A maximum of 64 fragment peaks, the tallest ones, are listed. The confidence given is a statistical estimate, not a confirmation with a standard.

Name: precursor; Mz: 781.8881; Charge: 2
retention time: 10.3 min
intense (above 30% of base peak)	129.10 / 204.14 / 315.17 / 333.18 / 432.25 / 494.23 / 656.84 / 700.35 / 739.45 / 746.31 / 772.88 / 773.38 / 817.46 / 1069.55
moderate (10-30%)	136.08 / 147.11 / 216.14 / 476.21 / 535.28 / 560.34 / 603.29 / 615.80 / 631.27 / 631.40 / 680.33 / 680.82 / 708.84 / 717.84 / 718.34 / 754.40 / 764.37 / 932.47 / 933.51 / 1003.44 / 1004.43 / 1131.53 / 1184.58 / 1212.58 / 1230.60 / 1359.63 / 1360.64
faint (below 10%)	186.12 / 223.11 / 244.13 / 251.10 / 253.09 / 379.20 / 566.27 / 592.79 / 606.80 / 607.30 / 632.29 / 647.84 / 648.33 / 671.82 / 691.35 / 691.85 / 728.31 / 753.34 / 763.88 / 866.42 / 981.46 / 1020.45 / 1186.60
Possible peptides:
* YSKDHDWAKVEGK: confident
Modifications: none
Calculated mass: 1561.7525 Da
Precursor mass error: +5.8 ppm
Intensity explained: 80%
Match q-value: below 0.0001
Organism: Acididesulfobacillus acetoxydans
Measured neutral mass: 1561.762 Da
Order not shown by the fragments: H5-D6, W7-A8
Fragment annotation:
  129.10 y1-H2O
  136.08 imm Y
  147.11 y1
  186.12 y2-H2O
  204.14 y2
  216.14 int SK
  223.11 a2
  244.13 int KD
  251.10 b2
  253.09 int DH
  315.17 y3-H2O
  333.18 y3
  379.20 b3
  432.25 y4
  476.21 b4-H2O
  494.23 b4
  535.28 y9++
  560.34 y5
  566.27 b9++
  592.79 y10++
  606.80 b10-H2O++
  607.30 b10-H2O++ iso1
  615.80 b10++
  647.84 y11-H2O++
  648.33 y11-NH3++
  656.84 y11++
  680.33 b11++
  680.82 b11++ iso1
  691.35 y12-H2O++
  691.85 y12-NH3++
  700.35 y12++
  708.84 b12++
  728.31 b6-H2O
  746.31 b6
  772.88 parent-H2O++
  773.38 parent-NH3++
  817.46 y7
  1003.44 b8
  1069.55 y9
  1131.53 b9
  1184.58 y10
  1212.58 b10-H2O
  1230.60 b10
  1359.63 b11
  1360.64 b11 iso1

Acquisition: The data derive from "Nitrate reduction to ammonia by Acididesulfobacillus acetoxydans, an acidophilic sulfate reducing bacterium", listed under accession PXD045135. Source species: Acididesulfobacillus acetoxydans. Sample details: strain: DSM 29876; material: cells; medium: anoxic basal medium with glycerol and yeast extract; time: mid-exponential phase; treatment: nitrate as electron acceptor (20 mM nitrate). The protease used was trypsin. Instrument: Orbitrap Exploris 480; fragmentation: HCD.